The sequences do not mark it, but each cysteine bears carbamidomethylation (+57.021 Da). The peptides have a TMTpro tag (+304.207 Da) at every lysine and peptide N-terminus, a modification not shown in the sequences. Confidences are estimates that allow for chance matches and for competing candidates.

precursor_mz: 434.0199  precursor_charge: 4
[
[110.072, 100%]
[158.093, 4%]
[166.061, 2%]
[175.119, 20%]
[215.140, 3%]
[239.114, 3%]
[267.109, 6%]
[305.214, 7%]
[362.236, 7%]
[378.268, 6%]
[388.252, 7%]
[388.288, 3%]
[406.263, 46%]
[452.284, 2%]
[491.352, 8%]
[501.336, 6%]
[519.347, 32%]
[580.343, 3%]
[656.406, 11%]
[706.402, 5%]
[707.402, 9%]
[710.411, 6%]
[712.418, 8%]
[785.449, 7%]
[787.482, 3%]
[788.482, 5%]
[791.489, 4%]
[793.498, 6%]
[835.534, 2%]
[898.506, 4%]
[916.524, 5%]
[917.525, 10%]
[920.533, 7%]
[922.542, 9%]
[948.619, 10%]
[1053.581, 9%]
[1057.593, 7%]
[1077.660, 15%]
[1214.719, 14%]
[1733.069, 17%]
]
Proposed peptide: TIHELEKVR (prob. 0.99)
Monoisotopic mass: 1732.0492 Da
Precursor mass error: +0.7 ppm
Backbone bonds with an ion: 6 of 8
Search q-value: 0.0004
Protein: Myosin-7 (MYH7, P12883)
Position in protein: 1522-1530
Measured neutral mass: 1732.050 Da
Order taken from the database: E6-V8
Identified fragments: 110.072 -> H immonium, 158.093 -> y1-NH3, 175.119 -> y1, 239.114 -> internal-HE-CO, 267.109 -> internal-HE, 305.214 -> whole tag, 378.268 -> a1, 406.263 -> b1, 491.352 -> a2, 501.336 -> b2-H2O, 519.347 -> b2, 656.406 -> b3, 785.449 -> b4, 835.534 -> y4, 948.619 -> y5, 1077.660 -> y6, 1214.719 -> y7, 1733.069 -> precursor

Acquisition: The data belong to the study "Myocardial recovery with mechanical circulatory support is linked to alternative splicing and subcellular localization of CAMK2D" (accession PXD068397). Sample origin: Homo sapiens. Protein cleavage by trypsin. Mass spectrometer: Q Exactive HF-X. Note that fragments of known charge are reported as if singly charged.